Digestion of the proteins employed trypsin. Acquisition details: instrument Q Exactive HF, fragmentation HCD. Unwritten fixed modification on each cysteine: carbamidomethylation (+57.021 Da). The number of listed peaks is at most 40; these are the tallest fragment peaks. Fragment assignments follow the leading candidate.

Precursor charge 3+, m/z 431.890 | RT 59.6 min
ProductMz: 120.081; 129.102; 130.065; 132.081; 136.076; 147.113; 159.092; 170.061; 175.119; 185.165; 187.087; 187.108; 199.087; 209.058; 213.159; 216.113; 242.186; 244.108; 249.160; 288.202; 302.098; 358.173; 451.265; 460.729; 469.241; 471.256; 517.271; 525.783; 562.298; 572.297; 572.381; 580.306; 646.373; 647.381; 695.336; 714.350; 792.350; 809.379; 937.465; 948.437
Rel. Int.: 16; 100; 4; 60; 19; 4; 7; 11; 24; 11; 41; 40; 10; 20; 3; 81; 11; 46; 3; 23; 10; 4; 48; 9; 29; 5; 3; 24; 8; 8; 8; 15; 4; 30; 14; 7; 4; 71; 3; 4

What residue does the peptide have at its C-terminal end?
Residue: arginine (R).

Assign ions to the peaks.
[(175.119, "y1"), (288.202, "y2"), (451.265, "y3"), (580.306, "y4"), (695.336, "y5"), (809.379, "y6"), (937.465, "y7"), (469.241, "y7(2+)"), (525.783, "y8(2+)"), (244.108, "b2"), (714.350, "b6"), (562.298, "y4-H2O"), (792.350, "y6-NH3"), (460.729, "y7-NH3(2+)"), (517.271, "y8-NH3(2+)"), (216.113, "a2"), (242.186, "int IK"), (358.173, "int KND"), (471.256, "int IKND"), (136.076, "imm. Y"), (159.092, "imm. W")]

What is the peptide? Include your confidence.
GWIKNDEYLR
Est. probability: 0.99

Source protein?
FAD-dependent oxidoreductase (BSQ49_09185, A0A3S6QVU3, Liquorilactobacillus hordei), residues 276 to 285.

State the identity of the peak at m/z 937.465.
Ion y7 is the peak at m/z 937.465: the last 7 residues (KNDEYLR), charge 1+.

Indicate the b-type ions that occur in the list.
b2 and b6.